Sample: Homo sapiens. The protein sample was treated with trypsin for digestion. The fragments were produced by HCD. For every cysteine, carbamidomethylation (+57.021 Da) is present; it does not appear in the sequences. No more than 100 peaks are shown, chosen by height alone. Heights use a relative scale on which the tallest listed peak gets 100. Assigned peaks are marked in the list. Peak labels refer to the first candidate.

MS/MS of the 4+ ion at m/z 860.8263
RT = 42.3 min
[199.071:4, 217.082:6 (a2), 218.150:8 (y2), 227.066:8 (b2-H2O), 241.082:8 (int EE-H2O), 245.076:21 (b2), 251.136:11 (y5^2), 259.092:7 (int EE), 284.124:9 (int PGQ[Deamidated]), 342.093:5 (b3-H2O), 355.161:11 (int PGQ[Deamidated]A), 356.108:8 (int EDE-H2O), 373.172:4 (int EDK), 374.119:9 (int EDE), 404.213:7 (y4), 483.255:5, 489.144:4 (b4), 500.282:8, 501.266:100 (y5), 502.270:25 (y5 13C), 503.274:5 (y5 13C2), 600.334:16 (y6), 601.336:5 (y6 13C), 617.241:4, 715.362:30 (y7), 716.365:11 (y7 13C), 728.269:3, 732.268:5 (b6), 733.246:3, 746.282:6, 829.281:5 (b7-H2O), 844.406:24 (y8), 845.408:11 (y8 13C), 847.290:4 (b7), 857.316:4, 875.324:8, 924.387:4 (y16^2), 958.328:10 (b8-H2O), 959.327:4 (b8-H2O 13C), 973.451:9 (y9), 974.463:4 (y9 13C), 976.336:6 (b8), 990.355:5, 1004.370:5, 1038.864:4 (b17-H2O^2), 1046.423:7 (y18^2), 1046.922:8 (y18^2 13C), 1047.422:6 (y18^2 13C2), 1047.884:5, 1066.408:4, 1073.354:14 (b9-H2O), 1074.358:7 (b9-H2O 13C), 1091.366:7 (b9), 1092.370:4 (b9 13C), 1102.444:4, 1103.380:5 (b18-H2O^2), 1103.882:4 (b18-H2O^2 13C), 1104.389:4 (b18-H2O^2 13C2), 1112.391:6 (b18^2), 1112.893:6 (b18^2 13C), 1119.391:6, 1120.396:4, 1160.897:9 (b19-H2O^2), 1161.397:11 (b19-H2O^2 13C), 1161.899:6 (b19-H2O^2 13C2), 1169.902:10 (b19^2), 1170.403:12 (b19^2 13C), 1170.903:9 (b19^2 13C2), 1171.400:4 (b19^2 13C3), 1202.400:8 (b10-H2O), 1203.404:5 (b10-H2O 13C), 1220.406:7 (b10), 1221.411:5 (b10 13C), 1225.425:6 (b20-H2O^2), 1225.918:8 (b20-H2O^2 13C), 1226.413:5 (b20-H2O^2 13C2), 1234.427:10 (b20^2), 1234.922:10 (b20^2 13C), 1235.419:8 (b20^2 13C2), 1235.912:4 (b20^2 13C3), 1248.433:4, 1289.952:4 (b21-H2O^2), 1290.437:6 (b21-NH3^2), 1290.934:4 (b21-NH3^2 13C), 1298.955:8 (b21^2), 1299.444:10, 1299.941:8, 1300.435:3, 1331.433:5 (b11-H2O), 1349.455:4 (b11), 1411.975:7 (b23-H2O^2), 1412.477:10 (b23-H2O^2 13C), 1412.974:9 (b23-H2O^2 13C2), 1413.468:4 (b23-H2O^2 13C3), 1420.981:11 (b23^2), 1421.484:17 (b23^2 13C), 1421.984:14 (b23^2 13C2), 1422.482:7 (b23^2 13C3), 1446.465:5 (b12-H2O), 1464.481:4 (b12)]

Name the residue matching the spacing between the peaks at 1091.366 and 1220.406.
Gap of 129.040 observed, consistent with residue mass 129.043 for glutamate (E).

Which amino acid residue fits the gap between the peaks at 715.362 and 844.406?
The observed gap, 129.044, agrees with the residue mass of glutamate (E), 129.043.

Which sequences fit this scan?
EDDEDKDEDEEDEEDKEEDEEEDVPGQ[Deamidated]AK - 98%